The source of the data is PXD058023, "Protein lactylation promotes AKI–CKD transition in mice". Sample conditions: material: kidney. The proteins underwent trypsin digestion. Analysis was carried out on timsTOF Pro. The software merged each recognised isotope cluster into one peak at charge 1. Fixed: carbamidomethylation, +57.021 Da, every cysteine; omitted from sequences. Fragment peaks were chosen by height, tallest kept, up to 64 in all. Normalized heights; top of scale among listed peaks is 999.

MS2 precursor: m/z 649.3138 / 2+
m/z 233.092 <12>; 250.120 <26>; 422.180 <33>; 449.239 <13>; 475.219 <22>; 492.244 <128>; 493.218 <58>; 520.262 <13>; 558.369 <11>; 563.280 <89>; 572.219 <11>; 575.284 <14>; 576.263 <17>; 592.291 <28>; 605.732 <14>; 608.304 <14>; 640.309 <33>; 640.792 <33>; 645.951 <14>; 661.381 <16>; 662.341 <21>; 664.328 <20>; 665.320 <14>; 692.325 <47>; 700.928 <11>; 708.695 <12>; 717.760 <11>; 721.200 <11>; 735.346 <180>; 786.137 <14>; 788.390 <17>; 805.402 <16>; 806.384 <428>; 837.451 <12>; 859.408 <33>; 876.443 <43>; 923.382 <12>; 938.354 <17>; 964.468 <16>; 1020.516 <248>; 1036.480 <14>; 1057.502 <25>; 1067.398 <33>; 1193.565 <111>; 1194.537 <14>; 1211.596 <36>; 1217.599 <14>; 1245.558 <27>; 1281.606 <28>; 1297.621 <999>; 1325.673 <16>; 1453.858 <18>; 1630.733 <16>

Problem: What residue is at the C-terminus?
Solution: Arginine (R)

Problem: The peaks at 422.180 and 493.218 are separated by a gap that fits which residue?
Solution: The residue matching the gap of 71.038 is alanine (A), residue mass 71.037.

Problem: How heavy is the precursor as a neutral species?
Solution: 1296.613 Da, where the mass equals 2 times (m/z − 1.00728).

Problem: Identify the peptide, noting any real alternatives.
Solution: NYK(+86.04)AELASCR
Est. probability: 0.90

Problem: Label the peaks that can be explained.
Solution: 250.12 is a2, 422.18 is y3, 449.24 is internal-YK(+86.04)A, 475.22 is b3-NH3, 492.24 is b3, 493.22 is y4, 563.28 is b4, 592.29 is y9(2+), 640.31 is parent-H2O(2+), 640.79 is parent-NH3(2+), 664.33 is a5, 692.33 is b5, 735.35 is y6, 788.39 is b6-NH3, 805.40 is b6, 806.38 is y7, 859.41 is b7-NH3, 876.44 is b7, 1020.52 is y8, 1297.62 is parent

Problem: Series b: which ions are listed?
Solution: b3, b4, b5, b6 and b7.